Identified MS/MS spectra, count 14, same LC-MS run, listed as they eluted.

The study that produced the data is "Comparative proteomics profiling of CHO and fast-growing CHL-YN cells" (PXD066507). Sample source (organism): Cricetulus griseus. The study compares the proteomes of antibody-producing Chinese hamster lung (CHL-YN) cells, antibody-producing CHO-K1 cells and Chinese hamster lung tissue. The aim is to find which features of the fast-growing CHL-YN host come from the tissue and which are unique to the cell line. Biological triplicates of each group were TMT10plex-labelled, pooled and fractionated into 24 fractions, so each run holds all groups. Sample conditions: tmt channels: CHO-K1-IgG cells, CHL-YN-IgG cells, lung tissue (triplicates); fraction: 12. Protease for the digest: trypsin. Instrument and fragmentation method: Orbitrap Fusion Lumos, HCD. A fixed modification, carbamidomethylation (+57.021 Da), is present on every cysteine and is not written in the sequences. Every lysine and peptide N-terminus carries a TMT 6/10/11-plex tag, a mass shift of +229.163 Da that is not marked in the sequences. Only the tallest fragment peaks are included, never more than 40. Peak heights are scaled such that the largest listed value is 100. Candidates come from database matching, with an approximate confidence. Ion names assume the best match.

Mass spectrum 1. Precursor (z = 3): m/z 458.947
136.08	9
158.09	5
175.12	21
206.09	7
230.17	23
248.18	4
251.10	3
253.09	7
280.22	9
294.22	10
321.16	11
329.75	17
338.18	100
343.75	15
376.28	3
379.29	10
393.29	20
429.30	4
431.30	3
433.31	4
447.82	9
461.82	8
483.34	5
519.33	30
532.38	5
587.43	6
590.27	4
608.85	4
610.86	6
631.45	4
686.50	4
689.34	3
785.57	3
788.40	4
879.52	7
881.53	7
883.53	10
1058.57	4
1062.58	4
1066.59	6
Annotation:
immonium Y 136.08
y1-NH3 158.09
y1 175.12
cleaved tag 230.17
HD internal 253.09
b1++ 294.22
y2-NH3 321.16
y2 338.18
b2++ 343.75
b3++ 393.29
b4++ 461.82
b5++ 519.33
b1 587.43
y4 590.27
b2 686.50
y5 689.34
b3 785.57
y6 788.40
Candidate peptides: {"KVVHDYR": "very strong, 99%"}
Calculated mass: 1373.8185 Da | Precursor neutral mass: 1373.819 Da | Residues whose order the peaks leave open: none

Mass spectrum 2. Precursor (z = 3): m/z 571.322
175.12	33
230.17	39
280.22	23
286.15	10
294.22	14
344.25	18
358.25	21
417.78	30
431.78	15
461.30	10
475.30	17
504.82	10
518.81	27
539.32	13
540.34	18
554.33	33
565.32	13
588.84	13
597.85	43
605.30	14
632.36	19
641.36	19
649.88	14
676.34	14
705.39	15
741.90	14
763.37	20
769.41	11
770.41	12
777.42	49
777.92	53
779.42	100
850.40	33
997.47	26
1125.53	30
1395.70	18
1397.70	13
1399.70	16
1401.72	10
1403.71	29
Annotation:
y1 175.12
cleaved tag 230.17
y2-NH3 286.15
b1++ 294.22
b2++ 358.25
b3++ 431.78
b4++ 475.30
b5++ 518.81
b6++ 554.33
parent-H2O+++ 565.32
b7-H2O++ 588.84
b7++ 597.85
y5 605.30
b8-H2O++ 632.36
b8++ 641.36
y6 676.34
b9++ 705.39
y7 763.37
y8 850.40
y9 997.47
y10 1125.53
Candidate peptides: {"KQFSSASSQQR": "very strong, 99%"}
Calculated mass: 1710.9419 Da | Precursor neutral mass: 1710.944 Da | Residues whose order the peaks leave open: none

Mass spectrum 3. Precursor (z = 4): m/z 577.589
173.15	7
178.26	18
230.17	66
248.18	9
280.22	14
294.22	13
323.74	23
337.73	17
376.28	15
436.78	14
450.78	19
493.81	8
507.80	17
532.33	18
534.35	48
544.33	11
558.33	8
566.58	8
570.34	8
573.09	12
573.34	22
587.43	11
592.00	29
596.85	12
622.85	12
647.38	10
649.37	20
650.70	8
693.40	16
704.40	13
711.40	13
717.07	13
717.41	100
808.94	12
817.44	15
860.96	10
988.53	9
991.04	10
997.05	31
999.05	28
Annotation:
cleaved tag 230.17
b1++ 294.22
b2++ 337.73
y1 376.28
b4++ 450.78
b5++ 507.80
y6++ 532.33
y3 534.35
EGK internal 544.33
b6++ 558.33
parent-H2O++++ 573.09
parent-NH3++++ 573.34
b1 587.43
b10+++ 592.00
y7++ 596.85
b7++ 622.85
y8++ 647.38
y4 649.37
y9++ 704.40
y11-NH3++ 808.94
y11++ 817.44
y12++ 860.96
Candidate peptides: {"KSPENTEGKDGTK": "very strong, 99%"}
Calculated mass: 2306.3253 Da | Taxon: Cricetulus griseus | Precursor neutral mass: 2306.327 Da | Residues whose order the peaks leave open: P3-E4, G8-K9, G11-T12

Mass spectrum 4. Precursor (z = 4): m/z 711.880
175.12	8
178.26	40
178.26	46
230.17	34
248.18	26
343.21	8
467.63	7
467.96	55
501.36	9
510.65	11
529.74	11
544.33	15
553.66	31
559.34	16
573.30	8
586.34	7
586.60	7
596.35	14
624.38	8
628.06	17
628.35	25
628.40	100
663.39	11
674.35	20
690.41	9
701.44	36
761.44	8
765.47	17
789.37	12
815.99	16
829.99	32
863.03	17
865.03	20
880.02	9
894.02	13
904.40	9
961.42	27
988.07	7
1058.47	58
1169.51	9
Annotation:
y1 175.12
cleaved tag 230.17
y3 343.21
b7+++ 467.96
b3++ 501.36
b8+++ 510.65
y10++ 529.74
b9+++ 553.66
y5 573.30
b10+++ 596.35
y6 674.35
b7++ 701.44
b8++ 765.47
y7 789.37
b9++ 829.99
b10++ 894.02
y8 904.40
y9 961.42
y10 1058.47
y11-NH3 1169.51
Candidate peptides: {"KGKPSTDQEQPGDDTTEAPR": "very strong, 99%"}
Calculated mass: 2843.4870 Da | Precursor neutral mass: 2843.491 Da | Residues whose order the peaks leave open: K1-K3, P4-D7, T16-E17, A18-P19

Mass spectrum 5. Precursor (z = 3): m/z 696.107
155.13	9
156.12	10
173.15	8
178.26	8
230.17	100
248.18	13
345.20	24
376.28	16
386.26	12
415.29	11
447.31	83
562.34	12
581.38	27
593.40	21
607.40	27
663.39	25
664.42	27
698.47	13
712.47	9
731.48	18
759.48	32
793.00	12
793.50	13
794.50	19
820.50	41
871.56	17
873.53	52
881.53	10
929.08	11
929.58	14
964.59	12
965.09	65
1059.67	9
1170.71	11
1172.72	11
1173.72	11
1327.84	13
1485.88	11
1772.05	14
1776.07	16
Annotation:
cleaved tag 230.17
b1 345.20
y1 376.28
GK internal 415.29
y2 447.31
y3 562.34
y10+++ 581.38
b5++ 607.40
y4 663.39
y8++ 664.42
b7++ 712.47
a3 731.48
b3 759.48
b9++ 820.50
y10++ 871.56
y6 873.53
PKPITD internal 881.53
y8 1327.84
Candidate peptides: {"DGKPKPITDAK": "very strong, 99%"}
Calculated mass: 2085.2969 Da | Precursor neutral mass: 2085.299 Da | Residues whose order the peaks leave open: G2-K3, P4-K5, P6-I7

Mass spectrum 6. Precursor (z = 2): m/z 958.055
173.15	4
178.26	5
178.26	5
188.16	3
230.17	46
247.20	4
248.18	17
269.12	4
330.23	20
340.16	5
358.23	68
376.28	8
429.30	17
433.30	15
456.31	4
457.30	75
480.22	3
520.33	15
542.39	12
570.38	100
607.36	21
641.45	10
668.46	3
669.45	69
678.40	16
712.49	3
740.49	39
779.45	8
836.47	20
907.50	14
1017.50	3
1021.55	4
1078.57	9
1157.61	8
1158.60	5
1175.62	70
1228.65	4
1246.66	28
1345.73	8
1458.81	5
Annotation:
cleaved tag 230.17
PGN internal 269.12
a1 330.23
APGN internal 340.16
b1 358.23
y1 376.28
a2 429.30
y2 433.30
b2 457.30
y3 520.33
a3 542.39
b3 570.38
y4 607.36
a4 641.45
b4 669.45
y5 678.40
a5 712.49
b5 740.49
y6 779.45
y7 836.47
y8 907.50
y9 1021.55
y10 1078.57
y11-H2O 1157.61
y11-NH3 1158.60
y11 1175.62
y12-H2O 1228.65
y12 1246.66
y13 1345.73
y14 1458.81
Candidate peptides: {"QVLVAPGNAGTASSGK": "very strong, 99%"}
Calculated mass: 1914.0940 Da | Precursor neutral mass: 1914.095 Da | Residues whose order the peaks leave open: none

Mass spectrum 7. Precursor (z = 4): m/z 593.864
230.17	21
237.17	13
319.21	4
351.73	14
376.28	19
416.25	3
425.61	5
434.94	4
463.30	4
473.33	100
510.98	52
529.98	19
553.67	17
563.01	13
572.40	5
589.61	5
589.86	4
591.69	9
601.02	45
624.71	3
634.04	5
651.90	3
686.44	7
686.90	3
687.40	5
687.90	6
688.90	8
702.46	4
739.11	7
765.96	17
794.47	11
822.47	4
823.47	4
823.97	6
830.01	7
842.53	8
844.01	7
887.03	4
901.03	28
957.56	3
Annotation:
cleaved tag 230.17
y2++ 237.17
b2++ 351.73
y1 376.28
b3++ 416.25
b5+++ 434.94
y2 473.33
b7+++ 510.98
b8+++ 529.98
b9+++ 563.01
y3 572.40
parent-NH3++++ 589.61
parent-NH3++++ iso1 589.86
b10+++ 601.02
b11+++ 634.04
b5++ 651.90
y4 686.44
b2 702.46
b7++ 765.96
b8++ 794.47
y6 842.53
b9++ 844.01
b10++ 901.03
y7 957.56
Candidate peptides: {"KDENKIDGVNVPK": "very strong, 99%"}
Calculated mass: 2371.4246 Da | Taxon: Cricetulus griseus | Precursor neutral mass: 2371.427 Da | Residues whose order the peaks leave open: K1-D2, N4-K5

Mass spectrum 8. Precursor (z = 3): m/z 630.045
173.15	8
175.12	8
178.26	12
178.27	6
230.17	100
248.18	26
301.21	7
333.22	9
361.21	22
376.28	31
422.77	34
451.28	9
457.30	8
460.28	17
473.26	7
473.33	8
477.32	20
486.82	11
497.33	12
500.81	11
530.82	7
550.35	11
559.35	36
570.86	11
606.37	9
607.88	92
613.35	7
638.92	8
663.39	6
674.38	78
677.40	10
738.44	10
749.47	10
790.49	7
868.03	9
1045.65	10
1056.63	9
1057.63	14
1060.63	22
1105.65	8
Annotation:
cleaved tag 230.17
a1 333.22
b1 361.21
y1 376.28
b2 460.28
y2 477.32
y6-H2O++ 550.35
b3 559.35
y7++ 607.88
y4 663.39
b4 674.38
PPKAD internal 738.44
Candidate peptides: {"MVVDPPKADTK": "very strong, 99%"}
Calculated mass: 1887.1108 Da | Precursor neutral mass: 1887.113 Da | Residues whose order the peaks leave open: P5-K7, A8-D9

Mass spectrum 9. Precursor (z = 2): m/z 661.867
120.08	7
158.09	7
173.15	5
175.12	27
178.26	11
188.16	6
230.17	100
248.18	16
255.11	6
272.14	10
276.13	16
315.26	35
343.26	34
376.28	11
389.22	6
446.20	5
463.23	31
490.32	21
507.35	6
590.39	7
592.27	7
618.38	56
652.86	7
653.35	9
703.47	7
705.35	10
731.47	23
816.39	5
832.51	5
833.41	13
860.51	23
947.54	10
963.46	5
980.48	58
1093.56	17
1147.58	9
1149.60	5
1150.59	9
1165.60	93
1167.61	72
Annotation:
immonium F 120.08
y1-NH3 158.09
y1 175.12
cleaved tag 230.17
y2-NH3 272.14
FQ internal 276.13
a1 315.26
b1 343.26
FQI internal 389.22
y4-NH3 446.20
y4 463.23
b2 490.32
a3 590.39
y5 592.27
b3 618.38
parent-H2O++ 652.86
parent-NH3++ 653.35
a4 703.47
y6 705.35
b4 731.47
y7-NH3 816.39
a5 832.51
y7 833.41
b5 860.51
b6 947.54
y8-NH3 963.46
y8 980.48
Candidate peptides: {"IFQIESSNR": "very strong, 99%"}
Calculated mass: 1321.7193 Da | Taxon: Cricetulus griseus | Precursor neutral mass: 1321.719 Da | Residues whose order the peaks leave open: S7-N8

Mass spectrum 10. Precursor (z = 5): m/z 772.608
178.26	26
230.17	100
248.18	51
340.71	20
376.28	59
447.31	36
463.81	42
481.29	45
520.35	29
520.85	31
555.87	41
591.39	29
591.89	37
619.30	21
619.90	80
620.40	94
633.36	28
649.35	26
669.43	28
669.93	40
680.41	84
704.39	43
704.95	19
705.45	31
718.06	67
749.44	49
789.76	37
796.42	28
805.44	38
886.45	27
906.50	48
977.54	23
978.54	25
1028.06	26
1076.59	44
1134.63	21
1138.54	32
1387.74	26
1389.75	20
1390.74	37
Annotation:
cleaved tag 230.17
y6++ 481.29
b4 633.36
b5 704.39
y18+++ 718.06
y21+++ 789.76
b6 805.44
y17++ 1028.06
b9 1138.54
y26++ 1389.75
Candidate peptides: {"FGQAATM[Oxidation]EGIGAIGGTPPAFNRPAPGADFAPNKR": "strong, 90%"}
Calculated mass: 3858.0041 Da | Taxon: Cricetulus griseus | Precursor neutral mass: 3858.004 Da | Residues whose order the peaks leave open: F1-A4, M7-E8, I10-I13, G14-T16, P18-D28, F29-R34

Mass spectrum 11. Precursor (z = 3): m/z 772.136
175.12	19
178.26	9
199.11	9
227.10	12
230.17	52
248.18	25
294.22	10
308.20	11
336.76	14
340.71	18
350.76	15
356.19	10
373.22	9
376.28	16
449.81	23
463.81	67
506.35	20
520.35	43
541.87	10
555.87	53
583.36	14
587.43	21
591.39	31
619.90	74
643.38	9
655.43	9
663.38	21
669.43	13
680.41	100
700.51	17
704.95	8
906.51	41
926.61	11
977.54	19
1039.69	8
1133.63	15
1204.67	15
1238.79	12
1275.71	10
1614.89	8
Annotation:
y1 175.12
PT internal 199.11
PE internal 227.10
cleaved tag 230.17
b1++ 294.22
PPL internal 308.20
y6++ 340.71
b2++ 350.76
y3-NH3 356.19
y3 373.22
b4++ 463.81
b5++ 520.35
b6++ 555.87
y5 583.36
b1 587.43
b7++ 591.39
b8++ 619.90
y6-NH3 663.38
b9++ 669.43
y6 680.41
b2 700.51
b10++ 704.95
y8 906.51
b4 926.61
y9 977.54
b5 1039.69
y11 1133.63
y12 1204.67
b8 1238.79
y13 1275.71
y16 1614.89
Candidate peptides: {"KLPELAAGVAPEPPLPTR": "very strong, 99%"}
Calculated mass: 2313.3826 Da | Precursor neutral mass: 2313.386 Da | Residues whose order the peaks leave open: P3-E4, P11-E12, P14-L15, P16-T17

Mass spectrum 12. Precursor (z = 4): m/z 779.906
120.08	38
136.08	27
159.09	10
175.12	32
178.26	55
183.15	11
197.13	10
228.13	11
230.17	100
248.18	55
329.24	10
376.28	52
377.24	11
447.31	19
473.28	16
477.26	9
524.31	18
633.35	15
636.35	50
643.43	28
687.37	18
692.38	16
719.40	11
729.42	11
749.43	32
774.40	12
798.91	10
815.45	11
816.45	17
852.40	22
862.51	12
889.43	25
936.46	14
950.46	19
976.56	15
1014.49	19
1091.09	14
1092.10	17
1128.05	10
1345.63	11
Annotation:
immonium F 120.08
immonium Y 136.08
y1 175.12
PV internal 197.13
VQ internal 228.13
cleaved tag 230.17
b1 377.24
y4 473.28
b2 524.31
y5 636.35
b3 687.37
y6 749.43
b4 774.40
b12++ 852.40
y7 862.51
b5 889.43
b14++ 950.46
y8 976.56
b15++ 1014.49
b17++ 1128.05
b9 1345.63
Candidate peptides: {"FFYSDQNVDSRDPVQLNLLYVQAR": "very strong, 99%"}
Calculated mass: 3115.5930 Da | Precursor neutral mass: 3115.595 Da | Residues whose order the peaks leave open: Q6-D9, S10-D12, P13-V14, V21-A23

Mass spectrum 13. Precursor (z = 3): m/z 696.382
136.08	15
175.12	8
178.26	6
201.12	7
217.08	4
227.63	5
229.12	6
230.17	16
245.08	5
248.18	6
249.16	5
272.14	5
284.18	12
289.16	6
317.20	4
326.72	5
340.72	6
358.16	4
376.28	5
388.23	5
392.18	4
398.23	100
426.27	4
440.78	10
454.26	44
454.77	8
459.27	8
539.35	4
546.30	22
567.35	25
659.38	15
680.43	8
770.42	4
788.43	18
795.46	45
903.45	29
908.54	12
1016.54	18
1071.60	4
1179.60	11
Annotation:
immonium Y 136.08
y1 175.12
LS internal 201.12
DE-CO internal 217.08
b2++ 227.63
ID internal 229.12
cleaved tag 230.17
DE internal 245.08
y3-NH3 272.14
b3++ 284.18
y3 289.16
b1 317.20
b4++ 340.72
LDE internal 358.16
y4 388.23
DIY internal 392.18
b5++ 398.23
a2 426.27
b2 454.26
b6++ 454.77
y5 459.27
a3 539.35
y6 546.30
b3 567.35
y7 659.38
b4 680.43
y8-H2O 770.42
y8 788.43
b5 795.46
y9 903.45
b6 908.54
y10 1016.54
b7 1071.60
y11 1179.60
Candidate peptides: {"SHLIDIYLDELSAVGGR": "very strong, 99%"}
Calculated mass: 2086.1262 Da | Precursor neutral mass: 2086.124 Da | Residues whose order the peaks leave open: none

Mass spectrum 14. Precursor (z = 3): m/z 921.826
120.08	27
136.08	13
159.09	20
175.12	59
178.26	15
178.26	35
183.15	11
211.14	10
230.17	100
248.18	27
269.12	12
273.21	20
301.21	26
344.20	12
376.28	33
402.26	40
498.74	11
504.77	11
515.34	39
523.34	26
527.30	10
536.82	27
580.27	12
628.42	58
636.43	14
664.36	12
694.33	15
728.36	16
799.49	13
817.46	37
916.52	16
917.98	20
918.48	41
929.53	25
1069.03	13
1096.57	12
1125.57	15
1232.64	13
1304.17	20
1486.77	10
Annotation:
immonium F 120.08
immonium W 159.09
y1 175.12
cleaved tag 230.17
a1 273.21
b1 301.21
VPF internal 344.20
b2 402.26
b3 515.34
y9++ 536.82
b4 628.42
y7 817.46
y8 916.52
y16++ 917.98
y16++ iso1 918.48
b6 929.53
Candidate peptides: {"ATILWDNAFSEVDRVPFVVAER": "strong, 90%"}
Calculated mass: 2762.4595 Da | Precursor neutral mass: 2762.456 Da | Residues whose order the peaks leave open: W5-D6, N7-D13, P16-E21